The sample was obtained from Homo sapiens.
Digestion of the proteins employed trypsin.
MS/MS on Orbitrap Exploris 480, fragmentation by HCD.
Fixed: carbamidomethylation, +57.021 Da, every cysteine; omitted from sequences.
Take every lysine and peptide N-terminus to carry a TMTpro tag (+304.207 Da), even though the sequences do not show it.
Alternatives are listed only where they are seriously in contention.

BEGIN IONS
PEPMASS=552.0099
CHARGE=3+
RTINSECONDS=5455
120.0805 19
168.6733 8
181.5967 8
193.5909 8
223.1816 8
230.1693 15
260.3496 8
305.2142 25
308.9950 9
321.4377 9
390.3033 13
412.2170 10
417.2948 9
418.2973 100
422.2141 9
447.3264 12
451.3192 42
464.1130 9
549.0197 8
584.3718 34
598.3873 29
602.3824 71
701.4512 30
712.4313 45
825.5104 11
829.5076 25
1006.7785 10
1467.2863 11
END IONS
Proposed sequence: IPSVQINFK
How sure: 0.99
Chemical formula: C65[13C]14H130N14[15N]4O19 | Theoretical neutral mass: 1653.0111 Da | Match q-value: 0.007 | Protein: Apolipoprotein B-100 (APOB, P04114) | Protein positions: 2626-2634 | Protein's organism: Homo sapiens | Measured neutral mass: 1653.008 Da | Order not shown by the fragments: P2-S3
Ions assigned: 418.30 (b1), 602.38 (b3), 712.43 (y3), 451.32 (y1), 584.37 (b3-H2O), 701.45 (b4), 598.39 (y2), 305.21 (intact tag), 829.51 (b5), 120.08 (imm(F)), 390.30 (a1), 825.51 (y4), 412.22 (internal PSVQ)